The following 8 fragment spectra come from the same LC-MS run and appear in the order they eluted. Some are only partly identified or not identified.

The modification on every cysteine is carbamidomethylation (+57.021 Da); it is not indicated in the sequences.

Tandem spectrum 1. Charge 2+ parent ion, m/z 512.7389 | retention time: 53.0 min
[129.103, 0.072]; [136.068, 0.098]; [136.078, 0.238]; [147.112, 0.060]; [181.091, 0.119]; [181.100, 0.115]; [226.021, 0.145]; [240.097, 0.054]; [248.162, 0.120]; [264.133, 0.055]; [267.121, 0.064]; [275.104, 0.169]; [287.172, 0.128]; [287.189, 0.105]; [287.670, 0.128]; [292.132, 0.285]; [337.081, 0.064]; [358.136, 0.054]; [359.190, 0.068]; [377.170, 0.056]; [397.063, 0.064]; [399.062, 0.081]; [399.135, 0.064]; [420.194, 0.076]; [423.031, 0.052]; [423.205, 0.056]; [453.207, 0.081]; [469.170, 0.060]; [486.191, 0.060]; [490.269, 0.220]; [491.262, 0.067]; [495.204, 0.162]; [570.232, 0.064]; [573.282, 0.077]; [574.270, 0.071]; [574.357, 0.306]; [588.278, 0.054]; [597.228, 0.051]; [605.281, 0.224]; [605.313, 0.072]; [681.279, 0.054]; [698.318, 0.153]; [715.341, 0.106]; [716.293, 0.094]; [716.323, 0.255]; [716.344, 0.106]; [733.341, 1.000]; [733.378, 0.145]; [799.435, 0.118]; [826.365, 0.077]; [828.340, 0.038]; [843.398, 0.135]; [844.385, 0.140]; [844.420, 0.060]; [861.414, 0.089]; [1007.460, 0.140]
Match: YQQDNQTK
Reliability: leaning
Other contenders: YQQNDQTK (doubtful)
Identified fragments (best match):
129.103: y1-H2O
136.078: Y immonium
147.112: y1
248.162: y2
264.133: a2
275.104: b2-NH3
292.132: b2
358.136: int(QDN)
359.190: y3-NH3
420.194: b3
490.269: y4
588.278: y5-NH3
605.281: y5
715.341: y6-H2O
716.323: y6-NH3
733.341: y6
843.398: y7-H2O
844.385: y7-NH3
861.414: y7

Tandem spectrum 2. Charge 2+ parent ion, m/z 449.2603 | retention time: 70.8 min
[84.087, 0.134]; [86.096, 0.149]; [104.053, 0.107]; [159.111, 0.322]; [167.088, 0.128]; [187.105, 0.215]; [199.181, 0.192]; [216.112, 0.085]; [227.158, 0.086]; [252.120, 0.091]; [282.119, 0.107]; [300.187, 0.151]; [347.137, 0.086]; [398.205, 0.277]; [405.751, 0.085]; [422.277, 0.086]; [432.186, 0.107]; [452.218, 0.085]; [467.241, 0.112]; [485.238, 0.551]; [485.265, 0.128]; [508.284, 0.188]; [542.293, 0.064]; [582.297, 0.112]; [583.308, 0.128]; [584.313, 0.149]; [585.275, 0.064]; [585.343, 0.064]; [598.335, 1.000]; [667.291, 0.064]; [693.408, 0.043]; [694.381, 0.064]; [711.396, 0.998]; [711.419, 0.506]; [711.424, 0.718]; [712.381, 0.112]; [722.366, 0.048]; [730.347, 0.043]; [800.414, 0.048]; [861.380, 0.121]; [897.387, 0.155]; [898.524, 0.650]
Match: no confident match

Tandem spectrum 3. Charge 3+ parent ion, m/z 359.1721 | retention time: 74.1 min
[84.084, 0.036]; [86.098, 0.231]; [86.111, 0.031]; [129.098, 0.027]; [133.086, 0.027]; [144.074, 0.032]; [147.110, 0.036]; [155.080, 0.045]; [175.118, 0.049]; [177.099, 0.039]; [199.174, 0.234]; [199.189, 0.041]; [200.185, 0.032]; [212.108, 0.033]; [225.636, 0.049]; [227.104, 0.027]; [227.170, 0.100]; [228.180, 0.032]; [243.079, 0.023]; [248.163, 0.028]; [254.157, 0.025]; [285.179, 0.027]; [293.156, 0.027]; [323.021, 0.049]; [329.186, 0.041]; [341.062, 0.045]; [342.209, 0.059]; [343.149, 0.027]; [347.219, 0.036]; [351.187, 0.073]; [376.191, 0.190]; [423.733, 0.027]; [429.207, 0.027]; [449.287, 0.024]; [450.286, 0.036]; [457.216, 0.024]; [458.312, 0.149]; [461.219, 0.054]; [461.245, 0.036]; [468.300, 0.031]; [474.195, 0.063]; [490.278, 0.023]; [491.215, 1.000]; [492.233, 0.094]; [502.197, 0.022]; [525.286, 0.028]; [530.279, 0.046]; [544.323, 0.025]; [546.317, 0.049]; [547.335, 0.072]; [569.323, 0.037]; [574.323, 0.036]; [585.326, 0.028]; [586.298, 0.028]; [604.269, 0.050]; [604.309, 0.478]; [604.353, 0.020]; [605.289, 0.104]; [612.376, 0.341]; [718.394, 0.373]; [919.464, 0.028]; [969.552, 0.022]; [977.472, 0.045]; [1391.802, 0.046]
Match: unidentified

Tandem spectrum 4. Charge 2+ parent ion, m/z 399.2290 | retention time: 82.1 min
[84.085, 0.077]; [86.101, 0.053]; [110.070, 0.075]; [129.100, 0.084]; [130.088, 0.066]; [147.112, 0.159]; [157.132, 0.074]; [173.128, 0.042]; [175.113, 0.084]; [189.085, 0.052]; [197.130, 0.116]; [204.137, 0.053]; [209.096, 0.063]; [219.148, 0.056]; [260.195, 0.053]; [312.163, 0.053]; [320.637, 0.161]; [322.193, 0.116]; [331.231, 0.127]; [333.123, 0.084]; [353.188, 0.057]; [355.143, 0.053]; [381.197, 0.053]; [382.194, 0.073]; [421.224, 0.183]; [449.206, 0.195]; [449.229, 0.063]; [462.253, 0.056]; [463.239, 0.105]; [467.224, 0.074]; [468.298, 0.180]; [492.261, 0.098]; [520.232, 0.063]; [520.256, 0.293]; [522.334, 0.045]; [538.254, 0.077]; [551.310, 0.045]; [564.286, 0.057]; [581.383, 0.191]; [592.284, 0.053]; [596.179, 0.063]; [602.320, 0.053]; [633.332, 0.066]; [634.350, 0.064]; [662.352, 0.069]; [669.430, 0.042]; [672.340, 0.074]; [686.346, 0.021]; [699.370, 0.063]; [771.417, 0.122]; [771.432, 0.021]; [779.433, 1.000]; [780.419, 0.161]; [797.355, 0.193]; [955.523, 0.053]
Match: ESLHAIK
Reliability: fairly confident
Identified fragments:
110.070: H immonium
129.100: y1-H2O
130.088: y1-NH3
147.112: y1
189.085: a2
260.195: y2
331.231: y3
449.206: b4-H2O
467.224: b4
468.298: y4
520.256: b5-H2O
538.254: b5
581.383: y5
633.332: b6-H2O

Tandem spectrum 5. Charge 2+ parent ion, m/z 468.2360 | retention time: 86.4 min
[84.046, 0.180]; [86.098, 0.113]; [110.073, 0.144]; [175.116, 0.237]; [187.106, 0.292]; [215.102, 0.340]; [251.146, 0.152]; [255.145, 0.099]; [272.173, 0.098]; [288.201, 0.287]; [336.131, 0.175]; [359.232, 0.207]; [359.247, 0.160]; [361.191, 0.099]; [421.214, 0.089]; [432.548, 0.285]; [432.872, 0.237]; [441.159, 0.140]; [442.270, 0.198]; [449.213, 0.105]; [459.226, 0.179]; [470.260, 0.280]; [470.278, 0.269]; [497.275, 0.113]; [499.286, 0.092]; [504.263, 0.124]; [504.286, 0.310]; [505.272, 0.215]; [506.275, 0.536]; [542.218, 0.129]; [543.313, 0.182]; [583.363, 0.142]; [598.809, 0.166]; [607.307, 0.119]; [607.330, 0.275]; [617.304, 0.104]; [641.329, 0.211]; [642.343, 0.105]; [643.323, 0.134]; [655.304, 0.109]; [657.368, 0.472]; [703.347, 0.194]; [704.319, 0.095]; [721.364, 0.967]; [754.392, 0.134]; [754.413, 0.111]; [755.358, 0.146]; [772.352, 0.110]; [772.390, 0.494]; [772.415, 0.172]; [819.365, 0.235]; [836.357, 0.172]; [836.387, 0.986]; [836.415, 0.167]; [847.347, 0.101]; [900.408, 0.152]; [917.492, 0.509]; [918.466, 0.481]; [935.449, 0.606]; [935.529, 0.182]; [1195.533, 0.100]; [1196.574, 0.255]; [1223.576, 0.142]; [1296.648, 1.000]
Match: VDNTM[+15.9949]ALR
Reliability: fairly confident
Identified fragments:
86.098: L/I immonium
175.116: y1
187.106: a2
215.102: b2
288.201: y2
359.247: y3
361.191: y6++
459.226: precursor-H2O++
506.275: y4
607.330: y5
657.368: y6-CH4SO
703.347: y6-H2O
721.364: y6
772.390: y7-CH4SO
819.365: y7-NH3
836.387: y7

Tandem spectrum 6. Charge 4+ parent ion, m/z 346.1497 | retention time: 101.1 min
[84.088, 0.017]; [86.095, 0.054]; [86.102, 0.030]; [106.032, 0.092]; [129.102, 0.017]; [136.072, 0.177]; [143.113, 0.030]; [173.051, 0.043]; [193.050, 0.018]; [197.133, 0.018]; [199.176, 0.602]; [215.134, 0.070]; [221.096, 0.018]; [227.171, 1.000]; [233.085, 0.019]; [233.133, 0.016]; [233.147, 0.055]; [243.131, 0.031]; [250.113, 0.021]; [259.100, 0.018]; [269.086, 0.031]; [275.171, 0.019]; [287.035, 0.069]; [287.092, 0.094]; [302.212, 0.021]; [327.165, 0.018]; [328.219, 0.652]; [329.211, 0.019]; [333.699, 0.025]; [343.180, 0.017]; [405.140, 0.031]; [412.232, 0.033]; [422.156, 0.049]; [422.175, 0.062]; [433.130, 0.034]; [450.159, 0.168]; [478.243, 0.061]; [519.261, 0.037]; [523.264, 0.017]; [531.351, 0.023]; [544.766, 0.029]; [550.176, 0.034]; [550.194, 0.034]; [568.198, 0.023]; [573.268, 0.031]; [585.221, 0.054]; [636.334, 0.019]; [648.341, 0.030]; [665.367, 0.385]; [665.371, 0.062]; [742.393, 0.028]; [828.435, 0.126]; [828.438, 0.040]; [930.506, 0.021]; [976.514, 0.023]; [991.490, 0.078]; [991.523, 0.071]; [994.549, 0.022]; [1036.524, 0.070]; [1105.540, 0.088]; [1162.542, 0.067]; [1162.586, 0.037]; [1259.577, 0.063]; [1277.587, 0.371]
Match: no confident match

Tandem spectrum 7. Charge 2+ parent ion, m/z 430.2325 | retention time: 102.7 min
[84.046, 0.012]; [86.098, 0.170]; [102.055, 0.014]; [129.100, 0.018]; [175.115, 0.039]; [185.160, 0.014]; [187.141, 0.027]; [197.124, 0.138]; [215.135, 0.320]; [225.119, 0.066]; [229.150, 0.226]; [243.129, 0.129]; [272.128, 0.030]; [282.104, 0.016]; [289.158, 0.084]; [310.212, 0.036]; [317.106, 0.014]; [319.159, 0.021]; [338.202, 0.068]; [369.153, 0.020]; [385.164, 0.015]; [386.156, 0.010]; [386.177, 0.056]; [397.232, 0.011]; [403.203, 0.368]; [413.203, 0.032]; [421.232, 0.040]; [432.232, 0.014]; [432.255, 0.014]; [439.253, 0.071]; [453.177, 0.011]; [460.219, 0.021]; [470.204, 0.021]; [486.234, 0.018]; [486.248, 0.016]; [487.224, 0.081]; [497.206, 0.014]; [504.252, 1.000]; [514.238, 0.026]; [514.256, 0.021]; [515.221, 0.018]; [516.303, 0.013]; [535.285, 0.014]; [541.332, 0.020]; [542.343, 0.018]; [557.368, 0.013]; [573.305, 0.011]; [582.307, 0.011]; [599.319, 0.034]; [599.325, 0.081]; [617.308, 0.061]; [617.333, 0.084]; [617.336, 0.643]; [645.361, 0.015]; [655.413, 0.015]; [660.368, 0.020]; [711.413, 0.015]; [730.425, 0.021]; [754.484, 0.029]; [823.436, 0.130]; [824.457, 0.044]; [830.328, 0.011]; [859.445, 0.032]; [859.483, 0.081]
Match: ELLTNNR
Reliability: confident
Identified fragments:
86.098: L/I immonium
102.055: a1
215.135: a2
243.129: b2
289.158: y2
338.202: b3-H2O
386.177: y3-NH3
403.203: y3
421.232: precursor-H2O++
439.253: b4-H2O
486.248: y4-H2O
487.224: y4-NH3
504.252: y4
599.325: y5-H2O
617.336: y5
730.425: y6

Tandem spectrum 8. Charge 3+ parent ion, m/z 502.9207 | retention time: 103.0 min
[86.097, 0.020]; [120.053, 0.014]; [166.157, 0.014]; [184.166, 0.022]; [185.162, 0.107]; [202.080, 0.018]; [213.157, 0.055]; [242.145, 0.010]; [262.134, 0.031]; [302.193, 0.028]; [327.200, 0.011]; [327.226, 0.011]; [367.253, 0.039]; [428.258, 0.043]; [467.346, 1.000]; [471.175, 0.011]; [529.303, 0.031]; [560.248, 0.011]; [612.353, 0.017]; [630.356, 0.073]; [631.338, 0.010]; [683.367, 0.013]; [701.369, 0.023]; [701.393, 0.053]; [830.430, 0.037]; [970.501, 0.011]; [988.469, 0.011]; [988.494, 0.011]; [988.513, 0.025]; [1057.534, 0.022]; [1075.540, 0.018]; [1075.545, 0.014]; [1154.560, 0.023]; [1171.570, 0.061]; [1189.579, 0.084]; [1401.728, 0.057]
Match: unidentified

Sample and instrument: The sample: organism: Helicobacter pylori. Digest: trypsin.